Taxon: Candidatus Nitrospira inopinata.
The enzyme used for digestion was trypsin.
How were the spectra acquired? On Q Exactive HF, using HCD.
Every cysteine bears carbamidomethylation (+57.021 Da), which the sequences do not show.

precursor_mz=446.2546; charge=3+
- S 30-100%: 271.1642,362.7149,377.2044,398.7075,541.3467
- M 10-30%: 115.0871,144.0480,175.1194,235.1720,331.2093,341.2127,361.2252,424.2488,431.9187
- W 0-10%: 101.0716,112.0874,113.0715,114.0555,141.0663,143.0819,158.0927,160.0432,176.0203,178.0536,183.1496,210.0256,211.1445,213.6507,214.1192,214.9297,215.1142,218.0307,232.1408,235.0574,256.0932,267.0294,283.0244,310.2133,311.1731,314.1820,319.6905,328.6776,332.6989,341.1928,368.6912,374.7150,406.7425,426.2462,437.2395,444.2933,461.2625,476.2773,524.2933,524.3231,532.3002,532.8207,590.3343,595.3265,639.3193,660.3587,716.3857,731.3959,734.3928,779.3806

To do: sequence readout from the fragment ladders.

The precursor has m/z 446.2546 and charge 3+, which gives a neutral mass of 1335.742 Da.

The y ladder begins at 19.018 (water plus a proton) and is read from the C-terminus:
y1 175.1194: +156.1016 = R
y2 232.1408: +57.0214 = G
y3 331.2093: +99.0685 = V
y4 444.2933: +113.0840 = L/I
y5 541.3467: +97.0534 = P
Taking the last y ion from MH+ leaves 795.40 = residues left unassigned

The b series goes from the N-terminus, and its starting value is a proton (1.007):
b1 141.0663: +140.0590 = P with the terminal +43.01
b2 256.0932: +115.0269 = D

Joining the ladders at b 256.0932 and y 541.3467: 540.32 = residues left unassigned

So far the sequence reads (carb)-PD[540.32 Da]PLVGR, with masses in place of the unread parts. Mass does not tell L from I, so L stands for either.

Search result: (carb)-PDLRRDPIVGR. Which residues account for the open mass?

The gap of 540.32 is LRRD, calculated 540.313.
The whole peptide comes to 1335.737 Da, against 1335.742 measured.

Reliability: strong, 90%
Peak assignments: {"y5": 541.35, "b6++": 398.71, "y9+++": 361.23, "y1": 175.12, "y3": 331.21, "a1": 113.07, "int PI": 211.14, "y10-NH3++": 590.33, "immonium R-NH3": 112.09, "int PI-CO": 183.15, "y2": 232.14, "y3-NH3": 314.18, "b1": 141.07, "y9-NH3++": 532.82, "b5++": 341.19, "y1-NH3": 158.09, "y2-NH3": 215.11, "int PIV": 310.21, "y5-NH3": 524.32, "y8-NH3++": 476.28, "y4": 444.29, "y7++": 406.74, "b6-NH3": 779.38, "b2": 256.09}